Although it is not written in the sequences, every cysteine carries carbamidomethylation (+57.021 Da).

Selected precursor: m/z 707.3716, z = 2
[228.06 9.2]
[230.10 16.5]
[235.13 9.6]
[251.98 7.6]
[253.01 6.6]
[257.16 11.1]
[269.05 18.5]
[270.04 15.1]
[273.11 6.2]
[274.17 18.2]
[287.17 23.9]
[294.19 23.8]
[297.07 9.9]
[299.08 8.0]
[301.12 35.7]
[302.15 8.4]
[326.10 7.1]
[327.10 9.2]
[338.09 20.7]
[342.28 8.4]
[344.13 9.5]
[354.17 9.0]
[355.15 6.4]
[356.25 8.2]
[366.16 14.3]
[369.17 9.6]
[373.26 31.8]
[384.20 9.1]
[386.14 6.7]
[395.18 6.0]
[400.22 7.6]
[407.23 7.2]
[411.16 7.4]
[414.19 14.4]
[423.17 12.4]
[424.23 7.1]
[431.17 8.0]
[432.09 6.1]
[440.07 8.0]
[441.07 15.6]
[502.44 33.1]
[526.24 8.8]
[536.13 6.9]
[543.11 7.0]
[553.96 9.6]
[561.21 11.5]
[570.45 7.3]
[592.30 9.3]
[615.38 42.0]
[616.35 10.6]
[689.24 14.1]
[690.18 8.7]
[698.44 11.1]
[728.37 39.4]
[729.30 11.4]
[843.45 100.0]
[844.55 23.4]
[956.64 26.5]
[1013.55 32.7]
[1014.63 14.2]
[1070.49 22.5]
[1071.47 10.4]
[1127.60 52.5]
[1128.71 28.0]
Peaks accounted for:
274.17  y2+
373.26  y3+
502.44  y4+
615.38  y5+
728.37  y6+
843.45  y7+
956.64  y8+
1013.55  y9+
1070.49  y10+
1127.60  y11+
287.17  b3+
344.13  b4+
257.16  y2-NH3+
356.25  y3-NH3+
269.05  b3-H2O+
326.10  b4-H2O+
327.10  b4-NH3+
440.07  b6-H2O+
441.07  b6-NH3+
698.44  precursor-H2O++
616.35  y5+ isotope
729.30  y6+ isotope
844.55  y7+ isotope
1014.63  y9+ isotope
1071.47  y10+ isotope
1128.71  y11+ isotope
Top hit: NGDGGGIDLLEVVR (confident, 99%)
Chemical formula: C59H100N18O22; Monoisotopic mass: 1412.7260 Da; Error: +1.9 ppm; Intensity explained: 61%; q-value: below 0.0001; Organism: Bacillus subtilis; Stretches of unproven order: N1-D3, V13-R14

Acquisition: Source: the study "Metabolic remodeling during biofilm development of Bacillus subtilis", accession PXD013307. The sample comes from Bacillus subtilis subsp. subtilis NCIB 3610 = ATCC 6051 = DSM 10. The sample: strain: NCIB 3610; material: pellicle biofilm cells; time: 32 h. The digestion used trypsin. How were the ions fragmented? By HCD. Fragment tolerance: 0.5 m/z.